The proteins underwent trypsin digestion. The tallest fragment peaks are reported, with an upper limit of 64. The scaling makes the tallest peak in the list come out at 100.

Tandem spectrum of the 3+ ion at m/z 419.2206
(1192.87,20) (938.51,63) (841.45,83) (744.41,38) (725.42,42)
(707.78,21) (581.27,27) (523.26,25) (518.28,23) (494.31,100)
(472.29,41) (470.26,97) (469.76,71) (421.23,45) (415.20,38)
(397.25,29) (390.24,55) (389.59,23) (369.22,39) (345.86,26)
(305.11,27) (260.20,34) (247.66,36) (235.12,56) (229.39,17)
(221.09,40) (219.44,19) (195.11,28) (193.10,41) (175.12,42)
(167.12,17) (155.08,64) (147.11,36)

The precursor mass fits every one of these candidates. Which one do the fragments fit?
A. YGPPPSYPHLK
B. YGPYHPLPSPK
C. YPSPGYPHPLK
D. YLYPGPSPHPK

A, peptide YGPPPSYPHLK.

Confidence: near certain, 99%
Labelled peaks: 147.11 -> y1; 155.08 -> internal GP; 167.12 -> internal PP-CO; 193.10 -> a2; 195.11 -> internal PP; 221.09 -> b2; 235.12 -> internal PH; 247.66 -> y4++; 260.20 -> y2; 345.86 -> y9+++; 397.25 -> y3; 415.20 -> b4; 421.23 -> y7++; 469.76 -> y8++; 494.31 -> y4; 518.28 -> y9++; 581.27 -> b6-H2O; 744.41 -> y6; 841.45 -> y7; 938.51 -> y8